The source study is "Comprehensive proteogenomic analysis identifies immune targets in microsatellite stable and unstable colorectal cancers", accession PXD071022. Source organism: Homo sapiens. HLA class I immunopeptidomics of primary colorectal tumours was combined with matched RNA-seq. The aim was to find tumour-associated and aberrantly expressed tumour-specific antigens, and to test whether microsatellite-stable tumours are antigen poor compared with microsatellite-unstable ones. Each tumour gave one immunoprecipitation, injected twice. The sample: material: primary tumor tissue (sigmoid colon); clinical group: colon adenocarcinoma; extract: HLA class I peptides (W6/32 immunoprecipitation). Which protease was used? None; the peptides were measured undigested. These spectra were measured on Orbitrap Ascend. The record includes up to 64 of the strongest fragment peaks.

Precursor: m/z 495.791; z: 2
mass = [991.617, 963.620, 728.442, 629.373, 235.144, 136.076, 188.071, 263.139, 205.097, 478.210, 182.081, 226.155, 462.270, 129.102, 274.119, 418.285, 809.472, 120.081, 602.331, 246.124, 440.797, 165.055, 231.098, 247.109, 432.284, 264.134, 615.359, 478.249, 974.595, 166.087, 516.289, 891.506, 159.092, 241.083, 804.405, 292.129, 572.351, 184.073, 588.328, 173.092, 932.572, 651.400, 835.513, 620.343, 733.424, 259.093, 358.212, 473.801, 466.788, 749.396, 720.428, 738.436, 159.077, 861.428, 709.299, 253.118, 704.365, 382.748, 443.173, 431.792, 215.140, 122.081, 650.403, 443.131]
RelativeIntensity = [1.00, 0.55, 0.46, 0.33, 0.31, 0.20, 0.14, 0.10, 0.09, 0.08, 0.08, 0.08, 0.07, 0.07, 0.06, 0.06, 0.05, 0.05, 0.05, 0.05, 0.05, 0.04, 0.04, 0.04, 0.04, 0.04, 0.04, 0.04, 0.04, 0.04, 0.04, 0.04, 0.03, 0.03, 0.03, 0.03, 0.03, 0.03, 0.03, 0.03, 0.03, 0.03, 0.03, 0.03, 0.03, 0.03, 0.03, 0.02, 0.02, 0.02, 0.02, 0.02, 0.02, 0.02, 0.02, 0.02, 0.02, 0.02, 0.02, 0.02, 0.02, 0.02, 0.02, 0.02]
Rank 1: VYVGAVNRI
Certainty: near certain, 99%
Close rivals: none in contention
PTMs: none | Molecular formula: C45H75N13O12 | Calculated monoisotopic mass: 989.5658 Da | Intensity explained: 28% | Bonds covered: 4 of 8 | Protein match: Plexin-A1 (PLXNA1, Q9UIW2) | Location: 63-71 | Organism: Homo sapiens | Observed mass: 989.567 Da | Order taken from the database: A5-I9
Fragment matches:
m/z 136.076: immonium Y
m/z 235.144: a2
m/z 263.139: b2
m/z 572.351: y5
m/z 629.373: y6
m/z 728.442: y7
m/z 891.506: y8